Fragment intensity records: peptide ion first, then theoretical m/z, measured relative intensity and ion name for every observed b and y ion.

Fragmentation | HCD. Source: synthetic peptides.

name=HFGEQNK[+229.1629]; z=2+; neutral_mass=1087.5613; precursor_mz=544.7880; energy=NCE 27
<p m="285.135" h="0.94"/> <b2>; <p m="376.276" h="0.10"/> <y1>; <p m="471.199" h="0.13"/> <b4>
<p m="476.258" h="0.30"/> <y6²⁺>; <p m="490.319" h="0.16"/> <y2>; <p m="599.257" h="0.07"/> <b5>
<p m="618.377" h="0.21"/> <y3>; <p m="747.420" h="0.05"/> <y4>; <p m="804.441" h="1.00"/> <y5>
<p m="951.510" h="0.29"/> <y6>

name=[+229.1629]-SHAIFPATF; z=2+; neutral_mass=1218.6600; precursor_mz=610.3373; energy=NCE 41
<p m="166.086" h="0.10"/> <y1>; <p m="267.134" h="0.11"/> <y2>; <p m="317.202" h="0.08"/> <b1>
<p m="319.695" h="0.09"/> <b4²⁺>; <p m="393.229" h="0.03"/> <b5²⁺>; <p m="435.224" h="0.02"/> <y4>
<p m="454.261" h="0.45"/> <b2>; <p m="525.298" h="1.00"/> <b3>; <p m="638.382" h="0.43"/> <b4>
<p m="785.451" h="0.15"/> <b5>

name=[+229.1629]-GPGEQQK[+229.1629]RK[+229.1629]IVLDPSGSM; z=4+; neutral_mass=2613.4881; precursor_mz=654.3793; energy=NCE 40
<p m="150.058" h="0.79"/> <y1>; <p m="237.090" h="0.36"/> <y2>; <p m="287.192" h="0.15"/> <b1>
<p m="441.266" h="0.06"/> <b3>; <p m="478.197" h="0.07"/> <y5>; <p m="566.352" h="0.03"/> <b9³⁺>
<p m="570.308" h="0.19"/> <b4>; <p m="604.047" h="0.08"/> <b10³⁺>; <p m="637.070" h="0.16"/> <b11³⁺>
<p m="670.396" h="0.04"/> <b8²⁺>; <p m="674.765" h="0.08"/> <b12³⁺>; <p m="713.107" h="1.00"/> <b13³⁺>
<p m="793.476" h="0.05"/> <b16³⁺>; <p m="955.101" h="0.04"/> <b11²⁺>; <p m="1069.157" h="0.04"/> <b13²⁺>

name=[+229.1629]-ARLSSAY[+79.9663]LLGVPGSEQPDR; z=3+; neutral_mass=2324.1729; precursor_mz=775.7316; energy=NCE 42
<p m="175.119" h="0.42"/> <y1>; <p m="229.158" h="0.04"/> <b2²⁺>; <p m="290.146" h="0.02"/> <y2>
<p m="301.207" h="0.03"/> <b1>; <p m="329.216" h="0.05"/> <b4²⁺>; <p m="372.732" h="0.08"/> <b5²⁺>
<p m="387.199" h="0.16"/> <y3>; <p m="408.250" h="0.40"/> <b6²⁺>; <p m="443.207" h="0.12"/> <y8²⁺>
<p m="457.308" h="0.05"/> <b2>; <p m="515.257" h="0.14"/> <y4>; <p m="521.252" h="0.03"/> <y10²⁺>
<p m="529.765" h="1.00"/> <b7²⁺>; <p m="570.393" h="0.03"/> <b3>; <p m="577.794" h="0.02"/> <y11²⁺>
<p m="586.307" h="0.34"/> <b8²⁺>; <p m="642.849" h="0.08"/> <b9²⁺>; <p m="644.300" h="0.04"/> <y5>
<p m="657.424" h="0.02"/> <b4>; <p m="671.360" h="0.13"/> <b10²⁺>; <p m="731.332" h="0.10"/> <y6>
<p m="744.457" h="0.02"/> <b5>; <p m="788.353" h="0.28"/> <y7>; <p m="815.494" h="0.07"/> <b6>
<p m="885.406" h="0.69"/> <y8>; <p m="984.474" h="0.03"/> <y9>; <p m="1041.496" h="0.22"/> <y10>
<p m="1058.523" h="0.08"/> <b7>; <p m="1154.580" h="0.06"/> <y11>; <p m="1171.607" h="0.05"/> <b8>
<p m="1284.691" h="0.02"/> <b9>; <p m="1341.713" h="0.06"/> <b10>

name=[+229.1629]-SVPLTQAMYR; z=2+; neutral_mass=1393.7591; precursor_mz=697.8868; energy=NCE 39
<p m="175.119" h="0.42"/> <y1>; <p m="317.202" h="1.00"/> <b1>; <p m="338.182" h="0.05"/> <y2>
<p m="416.271" h="0.66"/> <b2>; <p m="540.260" h="0.05"/> <y4>; <p m="626.407" h="0.20"/> <b4>
<p m="668.318" h="0.04"/> <y5>; <p m="727.455" h="0.13"/> <b5>; <p m="769.366" h="0.04"/> <y6>
<p m="855.514" h="0.10"/> <b6>; <p m="882.450" h="0.07"/> <y7>; <p m="926.551" h="0.09"/> <b7>
<p m="979.503" h="0.71"/> <y8>; <p m="1057.591" h="0.09"/> <b8>; <p m="1078.571" h="0.13"/> <y9>

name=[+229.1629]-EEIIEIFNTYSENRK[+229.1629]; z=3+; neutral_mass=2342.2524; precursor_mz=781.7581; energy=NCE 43
<p m="266.692" h="0.03"/> <y2²⁺>; <p m="323.714" h="0.16"/> <y3²⁺>; <p m="359.213" h="0.51"/> <b1>
<p m="376.276" h="0.52"/> <y1>; <p m="388.235" h="0.02"/> <y4²⁺>; <p m="431.751" h="0.02"/> <y5²⁺>
<p m="488.255" h="1.00"/> <b2>; <p m="513.282" h="0.04"/> <y6²⁺>; <p m="532.377" h="0.02"/> <y2>
<p m="563.806" h="0.04"/> <y7²⁺>; <p m="601.339" h="0.73"/> <b3>; <p m="620.828" h="0.02"/> <y8²⁺>
<p m="646.420" h="0.09"/> <y3>; <p m="694.362" h="0.05"/> <y9²⁺>; <p m="714.424" h="0.38"/> <b4>
<p m="750.904" h="0.02"/> <y10²⁺>; <p m="775.462" h="0.02"/> <y4>; <p m="843.466" h="0.67"/> <b5>
<p m="862.494" h="0.07"/> <y5>; <p m="871.967" h="0.02"/> <y12²⁺>; <p m="956.550" h="0.17"/> <b6>
<p m="993.031" h="0.01"/> <y14²⁺>; <p m="1025.558" h="0.05"/> <y6>; <p m="1103.619" h="0.04"/> <b7>
<p m="1126.605" h="0.05"/> <y7>; <p m="1217.661" h="0.02"/> <b8>; <p m="1240.648" h="0.05"/> <y8>
<p m="1387.717" h="0.06"/> <y9>; <p m="1500.801" h="0.02"/> <y10>; <p m="1629.843" h="0.01"/> <y11>

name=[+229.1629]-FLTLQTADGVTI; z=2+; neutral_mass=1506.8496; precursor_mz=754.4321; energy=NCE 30
<p m="132.102" h="0.08"/> <y1>; <p m="233.150" h="1.00"/> <y2>; <p m="377.239" h="0.14"/> <b1>
<p m="490.323" h="0.11"/> <b2>; <p m="591.370" h="0.37"/> <b3>; <p m="704.454" h="0.54"/> <b4>
<p m="832.513" h="0.84"/> <b5>; <p m="933.561" h="0.34"/> <b6>; <p m="1004.598" h="0.17"/> <b7>
<p m="1119.625" h="0.30"/> <b8>; <p m="1176.646" h="0.61"/> <b9>; <p m="1275.715" h="0.28"/> <b10>

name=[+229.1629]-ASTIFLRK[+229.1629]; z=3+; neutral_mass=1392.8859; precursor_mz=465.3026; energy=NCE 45
<p m="301.207" h="0.25"/> <b1>; <p m="323.234" h="0.02"/> <y3²⁺>; <p m="376.276" h="0.55"/> <y1>
<p m="388.239" h="0.40"/> <b2>; <p m="396.768" h="0.02"/> <y4²⁺>; <p m="489.287" h="1.00"/> <b3>
<p m="532.377" h="0.02"/> <y2>; <p m="547.350" h="0.04"/> <y7²⁺>; <p m="602.371" h="0.51"/> <b4>
<p m="749.440" h="0.16"/> <b5>; <p m="792.529" h="0.05"/> <y4>; <p m="862.524" h="0.06"/> <b6>
<p m="1093.693" h="0.03"/> <y7>

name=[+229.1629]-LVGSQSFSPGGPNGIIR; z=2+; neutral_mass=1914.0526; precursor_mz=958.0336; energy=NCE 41
<p m="175.119" h="0.53"/> <y1>; <p m="288.203" h="0.09"/> <y2>; <p m="343.254" h="1.00"/> <b1>
<p m="392.227" h="0.03"/> <y8²⁺>; <p m="401.287" h="0.03"/> <y3>; <p m="442.323" h="0.34"/> <b2>
<p m="458.309" h="0.16"/> <y4>; <p m="499.344" h="0.18"/> <b3>; <p m="572.352" h="0.04"/> <y5>
<p m="586.376" h="0.15"/> <b4>; <p m="669.404" h="0.07"/> <y6>; <p m="714.435" h="0.19"/> <b5>
<p m="726.426" h="0.05"/> <y7>; <p m="783.447" h="0.13"/> <y8>; <p m="801.467" h="0.21"/> <b6>
<p m="880.500" h="0.31"/> <y9>; <p m="948.535" h="0.12"/> <b7>; <p m="967.532" h="0.12"/> <y10>
<p m="1035.567" h="0.16"/> <b8>; <p m="1114.600" h="0.10"/> <y11>; <p m="1189.641" h="0.02"/> <b10>
<p m="1201.632" h="0.12"/> <y12>; <p m="1246.663" h="0.04"/> <b11>; <p m="1329.691" h="0.04"/> <y13>
<p m="1416.723" h="0.04"/> <y14>; <p m="1473.745" h="0.13"/> <y15>; <p m="1572.813" h="0.10"/> <y16>
<p m="1740.948" h="0.02"/> <b16>